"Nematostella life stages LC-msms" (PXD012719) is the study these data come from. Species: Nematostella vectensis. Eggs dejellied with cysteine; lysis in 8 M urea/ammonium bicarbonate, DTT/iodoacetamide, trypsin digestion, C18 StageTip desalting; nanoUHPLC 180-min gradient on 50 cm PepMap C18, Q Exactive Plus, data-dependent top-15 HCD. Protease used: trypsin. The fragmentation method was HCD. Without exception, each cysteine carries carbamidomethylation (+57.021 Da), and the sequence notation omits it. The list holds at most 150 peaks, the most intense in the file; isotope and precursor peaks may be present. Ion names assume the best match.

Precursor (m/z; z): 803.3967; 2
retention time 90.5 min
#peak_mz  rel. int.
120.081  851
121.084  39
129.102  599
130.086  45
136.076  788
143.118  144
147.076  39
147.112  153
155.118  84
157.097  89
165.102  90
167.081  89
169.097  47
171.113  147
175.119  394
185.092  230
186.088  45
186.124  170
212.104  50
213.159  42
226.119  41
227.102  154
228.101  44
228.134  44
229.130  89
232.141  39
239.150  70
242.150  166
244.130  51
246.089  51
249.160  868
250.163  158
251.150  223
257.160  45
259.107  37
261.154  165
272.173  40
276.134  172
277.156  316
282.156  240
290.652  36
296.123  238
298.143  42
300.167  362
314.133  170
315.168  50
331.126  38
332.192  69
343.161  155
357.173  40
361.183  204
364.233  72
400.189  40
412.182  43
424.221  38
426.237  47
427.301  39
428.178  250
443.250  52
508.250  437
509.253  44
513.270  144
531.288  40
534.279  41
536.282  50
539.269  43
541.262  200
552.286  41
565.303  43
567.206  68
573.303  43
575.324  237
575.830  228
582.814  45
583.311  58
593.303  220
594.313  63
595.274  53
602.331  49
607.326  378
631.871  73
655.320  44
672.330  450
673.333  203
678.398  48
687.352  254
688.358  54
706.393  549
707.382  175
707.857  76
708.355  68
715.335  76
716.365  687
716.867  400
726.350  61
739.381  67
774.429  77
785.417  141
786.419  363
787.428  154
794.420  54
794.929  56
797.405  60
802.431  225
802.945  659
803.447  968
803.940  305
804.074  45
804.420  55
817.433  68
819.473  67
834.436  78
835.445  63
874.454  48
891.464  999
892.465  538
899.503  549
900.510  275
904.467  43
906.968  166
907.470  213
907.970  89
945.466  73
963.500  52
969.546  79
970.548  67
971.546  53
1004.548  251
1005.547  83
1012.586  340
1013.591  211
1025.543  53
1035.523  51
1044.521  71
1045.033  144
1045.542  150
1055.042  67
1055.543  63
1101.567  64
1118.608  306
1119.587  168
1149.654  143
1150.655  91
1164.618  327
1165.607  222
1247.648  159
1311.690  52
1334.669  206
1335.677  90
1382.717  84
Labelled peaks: 120.081 [immonium F], 121.084 [immonium F M+1], 147.076 [a2], 175.119 [y1], 244.130 [a3], 296.123 [int. PSE-18], 314.133 [int. PSE], 331.126 [int. SEN], 361.183 [y3], 428.178 [int. PSEN], 508.250 [y4], 509.253 [y4 M+1], 541.262 [int. PSENL], 607.326 [y5], 706.393 [y6], 707.857 [y13-17^2], 708.355 [y13-17^2 M+1], 715.335 [b7], 716.365 [y13^2], 716.867 [y13^2 M+1], 817.433 [y7-17], 834.436 [y7], 835.445 [y7 M+1], 874.454 [y8-17], 891.464 [y8], 892.465 [y8 M+1], 1004.548 [y9], 1005.547 [y9 M+1], 1101.567 [y10-17], 1118.608 [y10], 1247.648 [y11], 1334.669 [y12], 1335.677 [y12 M+1]
Shortlist: {"SSPSENLGQVVFGER": "99%"}
Mass error: -0.4 ppm | Taxon: Nematostella vectensis | Precursor neutral mass: 1604.779 Da | Order taken from the database: G13-E14